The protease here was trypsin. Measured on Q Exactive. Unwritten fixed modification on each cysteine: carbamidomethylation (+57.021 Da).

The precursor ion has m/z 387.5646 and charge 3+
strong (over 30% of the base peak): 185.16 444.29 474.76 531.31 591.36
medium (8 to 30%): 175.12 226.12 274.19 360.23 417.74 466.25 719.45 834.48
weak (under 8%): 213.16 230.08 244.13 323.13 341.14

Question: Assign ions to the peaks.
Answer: {"175.12": "y1 +R", "274.19": "y2 +V", "444.29": "y4 +GI", "591.36": "y5 +F", "719.45": "y6 +K", "360.23": "y6^2", "834.48": "y7 +D", "417.74": "y7^2", "474.76": "y8^2 +N", "531.31": "y9^2 +L", "213.16": "b2 +VL", "466.25": "y8-NH3^2", "185.16": "a2", "230.08": "int ND", "244.13": "int DK"}

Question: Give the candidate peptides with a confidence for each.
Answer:
1. VLNDKFGIVR (99%)